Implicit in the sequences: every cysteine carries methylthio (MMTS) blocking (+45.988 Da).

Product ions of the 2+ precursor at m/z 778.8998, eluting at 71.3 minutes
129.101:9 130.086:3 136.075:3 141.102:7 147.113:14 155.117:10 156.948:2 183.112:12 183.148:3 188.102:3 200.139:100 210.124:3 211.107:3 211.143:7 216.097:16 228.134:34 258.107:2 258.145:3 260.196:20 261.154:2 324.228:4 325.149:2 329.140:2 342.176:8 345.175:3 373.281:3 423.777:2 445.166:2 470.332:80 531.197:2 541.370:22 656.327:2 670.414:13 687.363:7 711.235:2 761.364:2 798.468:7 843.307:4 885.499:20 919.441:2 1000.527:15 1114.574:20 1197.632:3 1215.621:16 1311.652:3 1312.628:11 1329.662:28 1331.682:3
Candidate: NINTNDSQEAPILK (99%)
Elemental formula: C65H109N19O25 | Calculated mass: 1555.7842 Da | Precursor error: +0.5 ppm | Bond coverage: 12 of 13 | Source protein: Transcriptional activator of sulfur metabolism MET4 (MET4, P32389) | Taxon: Saccharomyces cerevisiae | Measured neutral mass: 1555.785 Da | Residues whose order the peaks leave open: N1-I2
Labelled peaks:
129.101 9 y1-H2O
130.086 3 y1-NH3
136.075 3 ?
141.102 7 ?
147.113 14 y1
155.117 10 ?
156.948 2 ?
183.112 12 ?
183.148 3 internal PI-CO
188.102 3 internal NT-CO
200.139 100 a2
210.124 3 b2-H2O
211.107 3 b2-NH3
211.143 7 internal PI
216.097 16 internal NT
228.134 34 b2
258.107 2 internal QE
258.145 3 ?
260.196 20 y2
261.154 2 ?
324.228 4 internal PIL
325.149 2 b3-NH3
329.140 2 ?
342.176 8 b3
345.175 3 ?
373.281 3 y3
423.777 2 ?
445.166 2 internal NTND
470.332 80 y4
531.197 2 ?
541.370 22 y5
656.327 2 y12-H2O 2+
670.414 13 y6
687.363 7 ?
711.235 2 ?
761.364 2 ?
798.468 7 y7
843.307 4 ?
885.499 20 y8
919.441 2 ?
1000.527 15 y9
1114.574 20 y10
1197.632 3 ?
1215.621 16 y11
1311.652 3 y12-H2O
1312.628 11 y12-NH3
1329.662 28 y12
1331.682 3 ?

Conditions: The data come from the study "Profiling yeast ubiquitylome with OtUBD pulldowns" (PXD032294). Organism(s): Saccharomyces cerevisiae. Sample details: material: whole cell lysate, affinity pulldown eluate; medium: YPD; time: mid-exponential phase. For digestion, trypsin was used. Recorded on Q Exactive.